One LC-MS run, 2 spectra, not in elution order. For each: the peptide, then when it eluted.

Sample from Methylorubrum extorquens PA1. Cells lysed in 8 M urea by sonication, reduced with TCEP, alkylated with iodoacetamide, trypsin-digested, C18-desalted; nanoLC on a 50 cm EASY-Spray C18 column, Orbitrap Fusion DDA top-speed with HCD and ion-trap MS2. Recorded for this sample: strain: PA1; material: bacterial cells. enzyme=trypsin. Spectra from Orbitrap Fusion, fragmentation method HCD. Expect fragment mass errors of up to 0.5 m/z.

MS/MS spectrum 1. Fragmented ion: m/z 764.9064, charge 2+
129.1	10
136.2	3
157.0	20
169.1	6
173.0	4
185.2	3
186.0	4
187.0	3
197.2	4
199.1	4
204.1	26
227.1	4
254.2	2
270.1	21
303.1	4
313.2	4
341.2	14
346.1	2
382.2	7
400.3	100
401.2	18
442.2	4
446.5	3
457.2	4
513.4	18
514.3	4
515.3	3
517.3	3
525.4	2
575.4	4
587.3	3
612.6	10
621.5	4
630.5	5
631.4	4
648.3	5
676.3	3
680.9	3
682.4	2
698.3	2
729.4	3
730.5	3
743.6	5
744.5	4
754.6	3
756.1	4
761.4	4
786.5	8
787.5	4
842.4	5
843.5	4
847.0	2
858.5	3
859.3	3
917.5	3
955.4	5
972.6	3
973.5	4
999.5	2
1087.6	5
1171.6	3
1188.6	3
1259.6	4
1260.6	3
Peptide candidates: {"[+43.0058]-LLATDNDMVIPVGK": "probable, 90%"}
Fragment annotation:
m/z 204.1: y2
m/z 303.1: y3
m/z 400.3: y4
m/z 513.4: y5
m/z 612.6: y6
m/z 743.6: y7
m/z 858.5: y8
m/z 972.6: y9
m/z 1087.6: y10
m/z 1188.6: y11
m/z 1259.6: y12
m/z 630.5: y12^2
m/z 157.0: b1
m/z 270.1: b2
m/z 341.2: b3
m/z 442.2: b4
m/z 786.5: b7
m/z 917.5: b8
m/z 186.0: y2-H2O
m/z 382.2: y4-H2O
m/z 955.4: y9-NH3
m/z 1171.6: y11-NH3
m/z 999.5: b9-NH3
m/z 313.2: a3
m/z 129.1: a1 or y1-H2O
m/z 401.2: y4 13C
m/z 514.3: y5 13C
m/z 787.5: b7 13C
m/z 1260.6: y12 13C
Retention time: 99.8 min

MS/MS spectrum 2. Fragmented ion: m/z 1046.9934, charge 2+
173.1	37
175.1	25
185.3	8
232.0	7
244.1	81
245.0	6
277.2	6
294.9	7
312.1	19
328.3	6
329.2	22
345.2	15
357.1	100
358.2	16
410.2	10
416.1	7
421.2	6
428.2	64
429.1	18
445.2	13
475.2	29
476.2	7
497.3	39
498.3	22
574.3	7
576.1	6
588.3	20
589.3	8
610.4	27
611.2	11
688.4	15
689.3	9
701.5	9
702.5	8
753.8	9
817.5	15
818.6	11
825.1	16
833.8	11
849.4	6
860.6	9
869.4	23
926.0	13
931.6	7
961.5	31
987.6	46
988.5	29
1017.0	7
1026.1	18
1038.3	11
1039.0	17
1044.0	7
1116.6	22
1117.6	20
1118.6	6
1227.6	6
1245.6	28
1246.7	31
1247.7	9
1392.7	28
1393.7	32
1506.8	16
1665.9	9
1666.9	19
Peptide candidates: {"[+43.0058]-EALAC[+57.0215]LFEEGLENVYHR": "probable, 90%"}
Fragment annotation:
m/z 175.1: y1
m/z 312.1: y2
m/z 475.2: y3
m/z 574.3: y4
m/z 688.4: y5
m/z 817.5: y6
m/z 987.6: y8
m/z 1116.6: y9
m/z 1245.6: y10
m/z 1392.7: y11
m/z 753.8: y12^2
m/z 1665.9: y13
m/z 961.5: y16^2
m/z 173.1: b1
m/z 244.1: b2
m/z 357.1: b3
m/z 428.2: b4
m/z 588.3: b5
m/z 701.5: b6
m/z 1227.6: y10-H2O
m/z 410.2: b4-H2O
m/z 329.2: a3
m/z 1038.3: prec-H2O^2
m/z 358.2: b3 13C
m/z 429.1: b4 13C
m/z 476.2: y3 13C
m/z 589.3: b5 13C
m/z 988.5: y8 13C
m/z 1117.6: y9 13C
Retention time: 108.5 min